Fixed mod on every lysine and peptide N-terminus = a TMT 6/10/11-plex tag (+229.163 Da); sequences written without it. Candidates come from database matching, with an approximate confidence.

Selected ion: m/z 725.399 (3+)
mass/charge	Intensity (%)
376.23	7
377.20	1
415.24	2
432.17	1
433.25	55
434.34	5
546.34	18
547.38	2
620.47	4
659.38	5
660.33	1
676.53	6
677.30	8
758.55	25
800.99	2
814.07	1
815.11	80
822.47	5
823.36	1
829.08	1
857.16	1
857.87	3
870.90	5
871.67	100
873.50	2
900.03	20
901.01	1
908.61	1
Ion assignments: y1 +K = 376.23, y2 +G = 433.25, y3 +L = 546.34, y4 +L = 659.38, y5 +Y = 822.47, b9 2+ = 620.47, b10 2+ +I = 677.30, b11 2+ +Y = 758.55, b12 2+ +L = 815.11, b13 2+ +L = 871.67, b14 2+ +G = 900.03, y1 13C = 377.20, y2 13C = 434.34, y3 13C = 547.38, y4 13C = 660.33, y5 13C = 823.36
Possible identities:
#1 HLNQGTDEDIYLLGK (90%)
Modified residues: only the fixed ones; Monoisotopic mass: 2173.1785 Da; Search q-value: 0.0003; Protein match: Beta-galactoside alpha-2,6-sialyltransferase 1 (ST6GAL1, P15907); Residues: 381-395; Organism: Homo sapiens; Order taken from the database: H1-D9

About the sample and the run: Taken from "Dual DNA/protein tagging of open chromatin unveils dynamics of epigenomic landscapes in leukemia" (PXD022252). Sample: Homo sapiens. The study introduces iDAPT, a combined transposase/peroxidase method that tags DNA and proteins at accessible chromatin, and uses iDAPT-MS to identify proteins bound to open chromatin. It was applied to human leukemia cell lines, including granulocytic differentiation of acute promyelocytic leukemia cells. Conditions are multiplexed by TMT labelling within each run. Proteins were cut into peptides with trypsin. Note that the data were acquired on LTQ Orbitrap with CID fragmentation. Fragment masses are of low resolution, good to about 0.5 m/z.